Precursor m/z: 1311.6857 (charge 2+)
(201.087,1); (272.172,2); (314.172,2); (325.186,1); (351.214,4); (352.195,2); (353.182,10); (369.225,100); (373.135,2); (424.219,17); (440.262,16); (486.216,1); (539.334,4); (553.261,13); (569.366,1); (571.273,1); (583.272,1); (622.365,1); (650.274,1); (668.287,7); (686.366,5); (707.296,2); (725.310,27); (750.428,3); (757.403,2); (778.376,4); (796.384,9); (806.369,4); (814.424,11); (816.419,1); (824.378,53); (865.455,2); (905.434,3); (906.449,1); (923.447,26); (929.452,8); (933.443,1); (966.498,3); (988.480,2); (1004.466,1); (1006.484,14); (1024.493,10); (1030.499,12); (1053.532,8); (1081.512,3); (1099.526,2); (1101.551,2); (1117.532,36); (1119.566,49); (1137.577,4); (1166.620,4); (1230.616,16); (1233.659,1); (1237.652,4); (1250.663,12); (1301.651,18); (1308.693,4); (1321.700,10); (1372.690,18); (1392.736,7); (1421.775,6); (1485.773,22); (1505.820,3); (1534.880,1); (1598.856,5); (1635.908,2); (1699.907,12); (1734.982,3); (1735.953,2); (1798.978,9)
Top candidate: [Gln->pyro-Glu]-QQLAEDGVVTILAAISTDGAM[Oxidation]VAPPR
Probability correct: 90%
Mods: cyclisation to pyroglutamate on the N-terminus and oxidation on M21 | Calculated monoisotopic mass: 2621.3371 Da | Precursor error: +7.5 ppm | Backbone bonds with an ion: 22 of 25 | Neutral mass: 2621.357 Da | Residues whose order the peaks leave open: Q1-L3, P25-R26
Fragment ions: 272.172 y2 | 369.225 y3 | 440.262 y4 | 539.334 y5 | 686.366 y6 | 757.403 y7 | 814.424 y8 | 929.452 y9 | 1030.499 y10 | 1117.532 y11 | 1230.616 y12 | 1301.651 y13 | 1372.690 y14 | 1485.773 y15 | 1598.856 y16 | 1699.907 y17 | 1798.978 y18 | 353.182 b3 | 424.219 b4 | 553.261 b5 | 668.287 b6 | 725.310 b7 | 824.378 b8 | 923.447 b9 | 1024.493 b10 | 1137.577 b11 | 1250.663 b12 | 1321.700 b13 | 1392.736 b14 | 1505.820 b15 | 351.214 y3-H2O | 352.195 y3-NH3 | 622.365 y6-CH4SO | 750.428 y8-CH4SO | 865.455 y9-CH4SO | 966.498 y10-CH4SO | 1053.532 y11-CH4SO | 1099.526 y11-H2O | 1166.620 y12-CH4SO | 1237.652 y13-CH4SO | 1308.693 y14-CH4SO | 1421.775 y15-CH4SO | 1635.908 y17-CH4SO | 1734.982 y18-CH4SO | 650.274 b6-H2O | 707.296 b7-H2O | 806.369 b8-H2O | 905.434 b9-H2O | 1006.484 b10-H2O | 1119.566 b11-H2O | 325.186 a3 | 796.384 a8 | 201.087 int AE | 314.172 int LAE | 373.135 int AEDG

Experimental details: Recorded for this sample: organism: Synechococcus; treatment: cyanophage infection. Proteins were subjected to digestion with trypsin. Fragmentation by HCD; spectra measured on Q Exactive.